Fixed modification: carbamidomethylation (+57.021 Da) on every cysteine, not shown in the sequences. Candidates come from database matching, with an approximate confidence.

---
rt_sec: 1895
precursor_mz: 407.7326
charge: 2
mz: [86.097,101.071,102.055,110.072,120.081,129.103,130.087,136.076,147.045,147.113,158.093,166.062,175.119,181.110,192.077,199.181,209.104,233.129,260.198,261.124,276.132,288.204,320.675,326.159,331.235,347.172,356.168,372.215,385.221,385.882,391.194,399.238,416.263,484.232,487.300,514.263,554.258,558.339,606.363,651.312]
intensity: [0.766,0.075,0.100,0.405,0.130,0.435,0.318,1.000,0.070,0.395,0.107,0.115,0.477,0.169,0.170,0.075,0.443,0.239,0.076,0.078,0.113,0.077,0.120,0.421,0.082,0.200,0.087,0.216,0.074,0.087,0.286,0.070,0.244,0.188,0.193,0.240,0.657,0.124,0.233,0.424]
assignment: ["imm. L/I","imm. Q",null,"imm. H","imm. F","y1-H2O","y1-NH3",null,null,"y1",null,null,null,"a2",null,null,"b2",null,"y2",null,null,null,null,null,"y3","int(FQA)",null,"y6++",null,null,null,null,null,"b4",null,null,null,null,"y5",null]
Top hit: AHFQALK - 0.99
Mods: none
Formula: C38H59N11O9
Monoisotopic mass: 813.4497 Da
Mass error: +1.1 ppm
Matched intensity: 42%
Backbone bonds with an ion: 5 of 6
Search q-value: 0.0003
Measured neutral mass: 813.451 Da
Residues whose order the peaks leave open: F3-Q4
Likely co-fragmented peptide: LRDEM[+15.9949]AAQLR (3+, m/z 406.88): y1 = 175.119, y2 = 288.204, b3 = 385.221, y3 = 416.263, y4 = 487.300, b4 = 514.263, y5 = 558.339

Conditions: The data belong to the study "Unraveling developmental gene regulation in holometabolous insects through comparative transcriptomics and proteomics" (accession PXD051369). The sample comes from Bombyx mori. Sample conditions: material: whole animal; time: pupa, day 3 post-pupation; stage: pupa. Proteins were digested with trypsin. Instrument and fragmentation method: Orbitrap Exploris 480, HCD.